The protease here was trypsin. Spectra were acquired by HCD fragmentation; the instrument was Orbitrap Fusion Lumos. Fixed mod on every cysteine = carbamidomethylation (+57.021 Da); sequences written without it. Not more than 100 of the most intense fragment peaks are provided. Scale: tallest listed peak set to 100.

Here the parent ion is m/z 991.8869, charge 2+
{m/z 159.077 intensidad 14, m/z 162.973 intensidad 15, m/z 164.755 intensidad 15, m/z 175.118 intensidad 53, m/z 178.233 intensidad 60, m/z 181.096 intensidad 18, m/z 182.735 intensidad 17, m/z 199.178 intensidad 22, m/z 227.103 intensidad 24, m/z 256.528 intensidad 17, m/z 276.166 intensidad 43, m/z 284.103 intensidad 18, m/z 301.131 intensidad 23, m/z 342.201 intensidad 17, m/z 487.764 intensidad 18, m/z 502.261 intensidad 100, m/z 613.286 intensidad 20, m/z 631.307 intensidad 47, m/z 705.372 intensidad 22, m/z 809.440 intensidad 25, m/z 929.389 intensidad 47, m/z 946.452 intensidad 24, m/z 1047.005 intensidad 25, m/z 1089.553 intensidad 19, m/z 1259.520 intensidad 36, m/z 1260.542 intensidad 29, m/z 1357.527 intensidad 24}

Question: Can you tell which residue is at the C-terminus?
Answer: Residue: arginine (R).

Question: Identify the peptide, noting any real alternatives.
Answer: LLDWNS(+79.97)FNS(+79.97)DEPETR
Confidence: 99%

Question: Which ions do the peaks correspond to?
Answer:
175.12  y1
276.17  y2
502.26  y4
631.31  y5
342.20  b3
613.29  y5-H2O
929.39  y8-H3PO4
199.18  a2
227.10  int. EP
301.13  int. WN

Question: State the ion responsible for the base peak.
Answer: m/z 502.261 = y4; the last 4 residues (PETR), charge 1+.

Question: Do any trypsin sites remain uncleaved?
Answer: There are none.

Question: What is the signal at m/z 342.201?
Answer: m/z 342.201 is assigned as b3, that is, the first 3 residues (LLD), charge 1+.

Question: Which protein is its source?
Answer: C2 calcium-dependent domain containing 5 (C2cd5, A0A0N4SW58), residues 71 to 85.